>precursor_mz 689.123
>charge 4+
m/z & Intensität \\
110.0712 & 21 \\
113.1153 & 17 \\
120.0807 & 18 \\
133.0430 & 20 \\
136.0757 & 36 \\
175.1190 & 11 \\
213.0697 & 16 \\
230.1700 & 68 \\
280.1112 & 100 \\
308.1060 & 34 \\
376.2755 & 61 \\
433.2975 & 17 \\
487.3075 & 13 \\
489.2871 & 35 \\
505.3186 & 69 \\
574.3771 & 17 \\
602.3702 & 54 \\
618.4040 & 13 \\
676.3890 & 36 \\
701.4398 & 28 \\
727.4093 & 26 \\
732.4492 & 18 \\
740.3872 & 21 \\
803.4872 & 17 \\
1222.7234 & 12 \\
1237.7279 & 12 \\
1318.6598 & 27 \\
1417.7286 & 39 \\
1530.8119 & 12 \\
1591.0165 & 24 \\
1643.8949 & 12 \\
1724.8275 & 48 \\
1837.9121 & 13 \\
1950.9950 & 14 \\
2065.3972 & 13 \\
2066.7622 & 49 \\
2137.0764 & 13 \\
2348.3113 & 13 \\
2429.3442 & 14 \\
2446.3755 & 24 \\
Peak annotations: y1 +K[TMT6plex] 376.2755, y2 +E 505.3186, y3 +I 618.4040, y4 +N 732.4492, y5 +A 803.4872, y17 2446.3755, b2 +C[Carbamidomethyl]F 308.1060, b12 1724.8275, b13 +L 1837.9121, b14 +L 1950.9950, y2-H2O 487.3075, y17-NH3 2429.3442, a1 133.0430, a2 280.1112, Imm-F 120.0807, whole tag 230.1700
Top candidate: C[Carbamidomethyl]FVFDRPTNDK[TMT6plex]DLLANIEK[TMT6plex]
Posterior probability: 0.90
Modified residues: carbamidomethylation on C1, a TMT 6/10/11-plex tag on K11 and a TMT 6/10/11-plex tag on K19; Molecular formula: C117[13C]8H199N29[15N]2O36S; Monoisotopic mass: 2752.4624 Da; Bonds covered: 8 of 18; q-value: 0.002; Observed mass: 2752.463 Da; Residues whose order the peaks leave open: C1-F2, V3-D12

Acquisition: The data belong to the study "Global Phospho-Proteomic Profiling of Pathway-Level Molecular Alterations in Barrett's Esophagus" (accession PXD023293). This sample is of Homo sapiens origin. Sample details: material: esophageal biopsy; multiplexed: Barrett's esophagus, paired adjacent normal and non-Barrett's control biopsies. The enzyme used for digestion was trypsin. The mass spectrometer used for acquisition was Q Exactive HF-X. Peaks come from MaxQuant's processed lists, in which most multiply charged fragments are given as 1+.